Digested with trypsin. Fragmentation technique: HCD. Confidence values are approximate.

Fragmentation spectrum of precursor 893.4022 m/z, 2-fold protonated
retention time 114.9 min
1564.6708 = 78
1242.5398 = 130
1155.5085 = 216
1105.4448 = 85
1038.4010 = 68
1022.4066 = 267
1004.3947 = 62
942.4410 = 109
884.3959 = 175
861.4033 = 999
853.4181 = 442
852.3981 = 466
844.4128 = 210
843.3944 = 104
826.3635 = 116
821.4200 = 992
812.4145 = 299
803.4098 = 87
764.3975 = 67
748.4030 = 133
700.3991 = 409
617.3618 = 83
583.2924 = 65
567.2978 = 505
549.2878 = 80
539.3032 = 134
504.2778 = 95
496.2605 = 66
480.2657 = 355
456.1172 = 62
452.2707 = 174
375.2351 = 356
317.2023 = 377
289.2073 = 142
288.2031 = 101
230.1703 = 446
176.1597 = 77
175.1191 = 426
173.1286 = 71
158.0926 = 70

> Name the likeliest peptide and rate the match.
  [+229.1629]-SYSPY[+79.9663]DM[+15.9949]LESIR, probability 0.99

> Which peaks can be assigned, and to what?
175.1191: y(1)
288.2031: y(2)
375.2351: y(3)
504.2778: y(4)
617.3618: y(5)
764.3975: y(6)
317.2023: b(1)
480.2657: b(2)
567.2978: b(3)
1022.4066: b(6)
158.0926: y(1)-NH3
700.3991: y(6)-CH4SO
1155.5085: y(9)-CH4SO
1242.5398: y(10)-CH4SO
549.2878: b(3)-H2O
1004.3947: b(6)-H2O
1105.4448: b(7)-CH4SO
289.2073: a(1)
452.2707: a(2)
539.3032: a(3)
844.4128: prec-H3PO4 2+
861.4033: prec-CH4SO 2+
884.3959: prec-H2O 2+
456.1172: internal-PY[+79.9663]D
230.1703: whole tag

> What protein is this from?
Annexin A2 (ANXA2, P07355), residues 234 to 245; the same sequence is also encoded elsewhere (other genes: 1).

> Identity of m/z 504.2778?
m/z: 504.2778 | Ion: y(4) | Description: the last 4 residues (ESIR), charge 1+